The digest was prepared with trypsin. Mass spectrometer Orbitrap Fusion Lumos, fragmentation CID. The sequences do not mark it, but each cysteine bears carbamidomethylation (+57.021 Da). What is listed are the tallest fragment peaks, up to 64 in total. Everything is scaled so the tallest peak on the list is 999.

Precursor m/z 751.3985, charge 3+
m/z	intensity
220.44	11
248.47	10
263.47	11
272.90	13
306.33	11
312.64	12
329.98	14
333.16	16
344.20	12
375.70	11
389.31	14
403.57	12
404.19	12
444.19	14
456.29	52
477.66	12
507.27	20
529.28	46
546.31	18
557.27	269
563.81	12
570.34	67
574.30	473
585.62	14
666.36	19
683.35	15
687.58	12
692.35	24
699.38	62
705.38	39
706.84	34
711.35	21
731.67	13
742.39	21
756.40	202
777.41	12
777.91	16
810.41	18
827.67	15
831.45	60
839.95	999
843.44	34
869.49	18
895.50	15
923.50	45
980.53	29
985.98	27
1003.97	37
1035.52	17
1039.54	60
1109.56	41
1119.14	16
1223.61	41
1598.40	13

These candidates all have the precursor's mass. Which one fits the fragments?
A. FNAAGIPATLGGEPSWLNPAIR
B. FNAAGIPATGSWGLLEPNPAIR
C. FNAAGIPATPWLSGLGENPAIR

FNAAGIPATPWLSGLGENPAIR, candidate C. b and y ions matched: 10 for A, 9 for B and 14 for C.

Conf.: firm, 99%
Peaks accounted for: 333.16 = b3 | 404.19 = b4 | 444.19 = b5-NH3 | 456.29 = y4 | 507.27 = y10^2+ | 546.31 = a6 | 557.27 = b6-NH3 | 563.81 = y11^2+ | 570.34 = y5 | 574.30 = b6 | 666.36 = int(PATPWL) | 699.38 = y6 | 705.38 = y13^2+ | 742.39 = b8 | 756.40 = y7 | 839.95 = y16^2+ | 843.44 = b9 | 869.49 = y8